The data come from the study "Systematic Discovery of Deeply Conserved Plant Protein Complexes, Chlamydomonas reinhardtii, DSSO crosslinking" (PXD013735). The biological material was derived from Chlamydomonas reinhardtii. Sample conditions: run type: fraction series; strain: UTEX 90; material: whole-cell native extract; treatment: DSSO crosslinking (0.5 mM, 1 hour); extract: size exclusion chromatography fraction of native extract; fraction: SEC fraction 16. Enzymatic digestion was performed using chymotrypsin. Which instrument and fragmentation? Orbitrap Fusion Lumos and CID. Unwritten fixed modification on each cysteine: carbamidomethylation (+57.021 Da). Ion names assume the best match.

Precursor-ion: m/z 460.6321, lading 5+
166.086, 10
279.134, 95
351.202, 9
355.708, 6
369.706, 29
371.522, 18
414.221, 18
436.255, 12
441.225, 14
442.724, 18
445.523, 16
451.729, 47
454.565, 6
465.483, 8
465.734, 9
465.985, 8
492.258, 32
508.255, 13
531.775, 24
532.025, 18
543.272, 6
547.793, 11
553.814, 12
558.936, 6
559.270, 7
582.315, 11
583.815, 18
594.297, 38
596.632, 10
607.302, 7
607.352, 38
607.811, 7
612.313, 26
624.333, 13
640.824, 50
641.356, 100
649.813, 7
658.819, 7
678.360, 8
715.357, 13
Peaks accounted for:
mz,ion
371.52,b10³⁺
441.23,y3
442.72,b8²⁺
492.26,b9²⁺
558.94,b15³⁺
559.27,b15³⁺ M+1
594.30,y10²⁺
596.63,b16³⁺
649.81,b12²⁺
658.82,y11²⁺
Sequence: ACKRPAAEVEDAKTM[Oxidation]IAVHW - 90%
Elemental formula: C99H159N29O30S2
Monoisotopic mass: 2298.1249 Da
Matched intensity: 20%
Source protein: Fe-assimilating protein 1 (h43, Q9LD42)
Species: Chlamydomonas reinhardtii
Neutral mass: 2298.124 Da
Peptide ends: one end was not made by the enzyme